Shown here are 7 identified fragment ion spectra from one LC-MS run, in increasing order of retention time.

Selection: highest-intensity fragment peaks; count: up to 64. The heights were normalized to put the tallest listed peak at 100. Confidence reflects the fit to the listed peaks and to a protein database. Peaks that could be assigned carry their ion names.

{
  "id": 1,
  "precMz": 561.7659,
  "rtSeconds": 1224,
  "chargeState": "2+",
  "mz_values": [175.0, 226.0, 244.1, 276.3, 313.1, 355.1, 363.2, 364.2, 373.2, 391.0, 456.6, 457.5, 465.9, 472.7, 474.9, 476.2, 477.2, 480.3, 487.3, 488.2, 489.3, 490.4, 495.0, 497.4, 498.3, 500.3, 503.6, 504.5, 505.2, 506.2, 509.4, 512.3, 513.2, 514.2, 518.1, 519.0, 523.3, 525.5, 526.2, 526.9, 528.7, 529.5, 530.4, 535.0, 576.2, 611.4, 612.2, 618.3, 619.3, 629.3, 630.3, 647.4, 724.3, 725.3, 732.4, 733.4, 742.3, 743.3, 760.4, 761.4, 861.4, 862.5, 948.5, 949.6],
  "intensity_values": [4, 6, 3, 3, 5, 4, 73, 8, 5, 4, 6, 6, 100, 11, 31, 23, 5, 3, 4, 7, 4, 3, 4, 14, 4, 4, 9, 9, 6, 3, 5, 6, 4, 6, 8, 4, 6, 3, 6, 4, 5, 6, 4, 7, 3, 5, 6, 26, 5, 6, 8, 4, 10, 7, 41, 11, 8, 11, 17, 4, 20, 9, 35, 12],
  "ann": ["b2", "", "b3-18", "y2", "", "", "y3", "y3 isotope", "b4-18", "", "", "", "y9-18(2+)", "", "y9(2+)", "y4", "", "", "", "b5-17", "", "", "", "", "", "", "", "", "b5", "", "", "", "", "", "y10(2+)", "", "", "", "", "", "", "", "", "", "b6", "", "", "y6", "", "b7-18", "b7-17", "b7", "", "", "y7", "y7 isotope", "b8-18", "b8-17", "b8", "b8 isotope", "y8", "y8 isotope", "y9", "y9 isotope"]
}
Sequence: SSSENAAISEK - 99%
Modified residues: none | Cleavages seen: 9 of 10 | Species: Mesomycoplasma hyopneumoniae | Precursor neutral mass: 1121.517 Da | Residues whose order the peaks leave open: E10-K11

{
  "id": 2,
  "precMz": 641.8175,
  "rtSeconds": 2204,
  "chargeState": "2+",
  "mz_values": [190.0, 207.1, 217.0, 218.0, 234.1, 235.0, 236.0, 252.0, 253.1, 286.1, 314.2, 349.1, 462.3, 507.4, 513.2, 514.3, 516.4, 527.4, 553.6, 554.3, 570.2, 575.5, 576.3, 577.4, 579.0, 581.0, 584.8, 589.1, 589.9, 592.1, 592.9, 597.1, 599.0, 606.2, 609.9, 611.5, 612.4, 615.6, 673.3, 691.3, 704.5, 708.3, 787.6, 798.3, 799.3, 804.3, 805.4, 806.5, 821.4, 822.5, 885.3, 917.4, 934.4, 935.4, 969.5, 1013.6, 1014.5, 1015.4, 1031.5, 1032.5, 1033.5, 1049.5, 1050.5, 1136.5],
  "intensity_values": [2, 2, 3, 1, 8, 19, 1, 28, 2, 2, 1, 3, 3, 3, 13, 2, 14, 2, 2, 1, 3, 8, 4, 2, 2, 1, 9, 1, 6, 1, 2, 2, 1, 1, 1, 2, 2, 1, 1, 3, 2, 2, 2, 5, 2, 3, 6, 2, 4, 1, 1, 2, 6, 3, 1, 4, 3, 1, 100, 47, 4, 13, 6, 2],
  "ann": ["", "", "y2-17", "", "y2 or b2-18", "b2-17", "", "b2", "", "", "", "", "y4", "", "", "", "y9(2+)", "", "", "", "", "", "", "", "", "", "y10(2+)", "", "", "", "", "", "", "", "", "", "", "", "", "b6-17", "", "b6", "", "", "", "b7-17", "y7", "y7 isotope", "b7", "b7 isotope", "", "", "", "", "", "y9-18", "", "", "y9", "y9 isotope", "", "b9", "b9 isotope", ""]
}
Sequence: NHPETEILDSK - 99%
Modified residues: none | Cleavages seen: 6 of 10 | Species: Mesomycoplasma hyopneumoniae | Precursor neutral mass: 1281.620 Da | Residues whose order the peaks leave open: P3-E4, T5-E6, L8-D9, S10-K11

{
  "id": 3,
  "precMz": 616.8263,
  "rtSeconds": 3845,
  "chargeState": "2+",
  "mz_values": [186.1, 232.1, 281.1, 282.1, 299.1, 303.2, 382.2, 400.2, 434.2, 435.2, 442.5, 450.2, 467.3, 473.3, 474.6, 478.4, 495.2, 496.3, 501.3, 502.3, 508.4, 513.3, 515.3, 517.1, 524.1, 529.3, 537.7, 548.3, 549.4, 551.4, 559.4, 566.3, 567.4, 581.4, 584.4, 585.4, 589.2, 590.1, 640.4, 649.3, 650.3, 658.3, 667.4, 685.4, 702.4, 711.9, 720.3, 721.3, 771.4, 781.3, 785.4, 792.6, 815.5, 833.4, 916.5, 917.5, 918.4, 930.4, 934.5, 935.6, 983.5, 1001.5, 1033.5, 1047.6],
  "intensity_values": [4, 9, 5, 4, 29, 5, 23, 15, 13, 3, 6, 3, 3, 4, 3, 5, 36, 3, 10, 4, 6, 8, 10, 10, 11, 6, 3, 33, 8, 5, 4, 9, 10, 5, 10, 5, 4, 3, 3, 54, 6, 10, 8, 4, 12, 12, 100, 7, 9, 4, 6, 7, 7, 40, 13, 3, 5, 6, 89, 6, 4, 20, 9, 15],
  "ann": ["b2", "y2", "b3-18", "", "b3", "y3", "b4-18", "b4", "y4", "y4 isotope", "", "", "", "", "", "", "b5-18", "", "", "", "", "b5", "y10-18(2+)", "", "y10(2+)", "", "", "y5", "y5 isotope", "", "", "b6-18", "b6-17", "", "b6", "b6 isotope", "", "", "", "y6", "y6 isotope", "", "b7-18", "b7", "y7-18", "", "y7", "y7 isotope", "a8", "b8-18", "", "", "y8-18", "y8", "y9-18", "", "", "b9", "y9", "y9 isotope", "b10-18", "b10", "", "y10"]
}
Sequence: NAITIATNMAGR - 99%
Modified residues: none | Cleavages seen: 9 of 11 | Species: Mesomycoplasma hyopneumoniae | Precursor neutral mass: 1231.638 Da | Residues whose order the peaks leave open: N1-A2, G11-R12

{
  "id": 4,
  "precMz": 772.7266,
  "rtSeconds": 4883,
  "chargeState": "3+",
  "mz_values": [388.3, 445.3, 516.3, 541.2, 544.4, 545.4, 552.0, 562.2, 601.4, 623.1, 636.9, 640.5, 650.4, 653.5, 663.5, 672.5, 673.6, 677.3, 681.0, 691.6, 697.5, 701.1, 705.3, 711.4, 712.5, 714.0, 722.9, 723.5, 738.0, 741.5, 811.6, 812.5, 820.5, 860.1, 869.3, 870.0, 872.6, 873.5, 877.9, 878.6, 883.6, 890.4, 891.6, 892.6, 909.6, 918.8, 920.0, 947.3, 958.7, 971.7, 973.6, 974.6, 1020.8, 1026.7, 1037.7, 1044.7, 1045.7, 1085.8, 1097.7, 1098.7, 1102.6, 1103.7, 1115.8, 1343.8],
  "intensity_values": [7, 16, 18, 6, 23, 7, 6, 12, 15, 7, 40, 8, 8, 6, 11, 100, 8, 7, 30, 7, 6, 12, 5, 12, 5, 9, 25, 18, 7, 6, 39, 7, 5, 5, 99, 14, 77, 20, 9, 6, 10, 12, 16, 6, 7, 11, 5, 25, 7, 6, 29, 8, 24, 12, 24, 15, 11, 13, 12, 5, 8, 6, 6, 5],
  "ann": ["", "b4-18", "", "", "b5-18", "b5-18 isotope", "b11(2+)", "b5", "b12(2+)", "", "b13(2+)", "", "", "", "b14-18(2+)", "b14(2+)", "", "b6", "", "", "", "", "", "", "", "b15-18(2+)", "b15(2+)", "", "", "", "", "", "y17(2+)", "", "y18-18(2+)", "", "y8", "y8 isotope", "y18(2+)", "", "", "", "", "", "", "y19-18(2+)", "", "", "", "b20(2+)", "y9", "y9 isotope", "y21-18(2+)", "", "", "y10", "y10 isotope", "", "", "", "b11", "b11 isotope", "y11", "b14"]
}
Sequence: EEFGVDPSAVAVAATPVATEEVK - 90%
Modified residues: none | Cleavages seen: 8 of 22 | Species: Mesomycoplasma hyopneumoniae | Precursor neutral mass: 2315.158 Da | Residues whose order the peaks leave open: E1-V5, P7-A11, P16-E20, E21-K23

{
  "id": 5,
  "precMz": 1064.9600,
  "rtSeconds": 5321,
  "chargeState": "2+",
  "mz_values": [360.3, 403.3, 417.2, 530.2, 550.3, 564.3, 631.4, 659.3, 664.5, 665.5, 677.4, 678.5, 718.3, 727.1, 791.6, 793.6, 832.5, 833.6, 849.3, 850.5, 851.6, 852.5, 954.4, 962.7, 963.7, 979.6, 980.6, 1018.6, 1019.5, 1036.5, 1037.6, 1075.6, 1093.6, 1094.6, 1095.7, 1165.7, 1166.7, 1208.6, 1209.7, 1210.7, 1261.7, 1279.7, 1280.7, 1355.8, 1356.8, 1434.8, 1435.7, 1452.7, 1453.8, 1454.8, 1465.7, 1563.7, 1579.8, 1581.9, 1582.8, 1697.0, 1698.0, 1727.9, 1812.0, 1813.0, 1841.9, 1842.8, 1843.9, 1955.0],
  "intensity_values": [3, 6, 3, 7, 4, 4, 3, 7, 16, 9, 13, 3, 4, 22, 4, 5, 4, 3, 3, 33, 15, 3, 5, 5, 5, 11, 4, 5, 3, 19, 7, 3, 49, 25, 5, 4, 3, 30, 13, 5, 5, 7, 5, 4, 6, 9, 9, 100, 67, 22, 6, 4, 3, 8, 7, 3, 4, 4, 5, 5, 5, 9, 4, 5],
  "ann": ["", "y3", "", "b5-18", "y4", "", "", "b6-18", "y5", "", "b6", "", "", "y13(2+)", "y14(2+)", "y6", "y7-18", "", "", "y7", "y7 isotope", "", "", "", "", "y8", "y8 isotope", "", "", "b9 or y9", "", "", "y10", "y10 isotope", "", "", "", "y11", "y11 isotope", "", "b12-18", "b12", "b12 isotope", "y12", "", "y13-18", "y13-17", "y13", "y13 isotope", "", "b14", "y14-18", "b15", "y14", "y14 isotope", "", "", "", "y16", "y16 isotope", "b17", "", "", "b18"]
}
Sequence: GFIDDEPFDGGEGENFDLR - 99%
Modified residues: none | Cleavages seen: 14 of 18 | Species: Mesomycoplasma hyopneumoniae | Precursor neutral mass: 2127.905 Da | Residues whose order the peaks leave open: G1-I3

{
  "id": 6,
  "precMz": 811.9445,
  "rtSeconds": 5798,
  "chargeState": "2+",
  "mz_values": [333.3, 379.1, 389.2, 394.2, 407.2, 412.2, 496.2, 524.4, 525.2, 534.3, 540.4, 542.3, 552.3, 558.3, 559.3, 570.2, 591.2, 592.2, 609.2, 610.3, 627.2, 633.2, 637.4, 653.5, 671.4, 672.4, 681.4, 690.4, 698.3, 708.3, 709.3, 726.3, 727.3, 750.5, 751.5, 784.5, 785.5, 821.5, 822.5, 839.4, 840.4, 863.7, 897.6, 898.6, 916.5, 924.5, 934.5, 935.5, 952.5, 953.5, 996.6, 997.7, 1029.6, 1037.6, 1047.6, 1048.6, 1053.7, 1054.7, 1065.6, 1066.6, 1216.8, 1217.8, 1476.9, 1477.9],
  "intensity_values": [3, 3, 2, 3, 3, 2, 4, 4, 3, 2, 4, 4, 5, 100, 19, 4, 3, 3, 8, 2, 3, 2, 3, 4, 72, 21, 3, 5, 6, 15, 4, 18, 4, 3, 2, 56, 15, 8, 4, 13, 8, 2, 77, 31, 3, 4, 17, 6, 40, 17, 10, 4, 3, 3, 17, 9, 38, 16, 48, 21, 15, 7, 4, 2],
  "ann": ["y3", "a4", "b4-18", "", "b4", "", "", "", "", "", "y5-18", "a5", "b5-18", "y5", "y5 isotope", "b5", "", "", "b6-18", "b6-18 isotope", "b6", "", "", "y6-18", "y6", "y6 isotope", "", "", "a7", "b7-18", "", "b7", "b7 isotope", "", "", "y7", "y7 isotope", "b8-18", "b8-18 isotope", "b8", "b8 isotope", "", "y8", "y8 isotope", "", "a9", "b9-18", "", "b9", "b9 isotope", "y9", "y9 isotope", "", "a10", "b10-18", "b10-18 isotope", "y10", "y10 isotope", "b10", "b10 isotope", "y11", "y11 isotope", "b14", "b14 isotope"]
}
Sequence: SDGFYGVLLLPQSVK - 99%
Modified residues: none | Cleavages seen: 9 of 14 | Species: Mesomycoplasma hyopneumoniae | Precursor neutral mass: 1621.874 Da | Residues whose order the peaks leave open: S1-F4, P11-Q12, S13-V14

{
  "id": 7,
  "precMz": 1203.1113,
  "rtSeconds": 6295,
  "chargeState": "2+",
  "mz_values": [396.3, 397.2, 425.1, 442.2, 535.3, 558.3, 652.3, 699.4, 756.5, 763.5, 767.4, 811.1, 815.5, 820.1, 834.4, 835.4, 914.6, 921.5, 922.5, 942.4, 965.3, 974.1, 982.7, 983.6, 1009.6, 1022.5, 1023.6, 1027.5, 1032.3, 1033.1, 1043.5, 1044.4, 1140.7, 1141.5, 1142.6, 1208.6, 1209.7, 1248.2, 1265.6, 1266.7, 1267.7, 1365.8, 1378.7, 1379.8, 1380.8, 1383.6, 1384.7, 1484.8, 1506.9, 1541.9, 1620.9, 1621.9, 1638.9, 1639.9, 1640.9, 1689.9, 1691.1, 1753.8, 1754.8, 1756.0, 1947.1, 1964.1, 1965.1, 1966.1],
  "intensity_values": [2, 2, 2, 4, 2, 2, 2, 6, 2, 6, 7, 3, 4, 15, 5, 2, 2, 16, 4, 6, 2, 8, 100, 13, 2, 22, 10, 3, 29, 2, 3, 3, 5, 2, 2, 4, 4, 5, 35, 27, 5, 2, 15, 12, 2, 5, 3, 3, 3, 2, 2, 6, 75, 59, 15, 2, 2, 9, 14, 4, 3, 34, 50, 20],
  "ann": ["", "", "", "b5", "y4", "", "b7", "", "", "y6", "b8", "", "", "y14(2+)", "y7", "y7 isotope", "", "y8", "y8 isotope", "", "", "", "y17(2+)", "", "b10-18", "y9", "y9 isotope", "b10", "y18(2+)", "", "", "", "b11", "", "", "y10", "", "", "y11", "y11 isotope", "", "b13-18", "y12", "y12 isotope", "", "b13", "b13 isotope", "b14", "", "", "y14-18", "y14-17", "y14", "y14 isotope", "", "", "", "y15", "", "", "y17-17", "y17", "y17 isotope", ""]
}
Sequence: EGGVVPLDPYLGWTSANNFLQK - 99%
Modified residues: none | Cleavages seen: 12 of 21 | Species: Mesomycoplasma hyopneumoniae | Precursor neutral mass: 2404.208 Da | Residues whose order the peaks leave open: E1-V4, P6-L7, P9-Y10, F19-K22

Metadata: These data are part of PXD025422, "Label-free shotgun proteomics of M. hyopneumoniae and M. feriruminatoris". The study covers Mesomycoplasma hyopneumoniae 232 and Mycoplasma feriruminatoris. The sample: strain: 232; material: cells; medium: Hayflick medium without glucose with 0.5% sodium pyruvate; time: 48 h growth. Proteins were proteolysed with trypsin. Peptides were fragmented with CID and the spectra were recorded on LTQ Orbitrap Velos. MS2 resolution: low (0.5 m/z tolerance).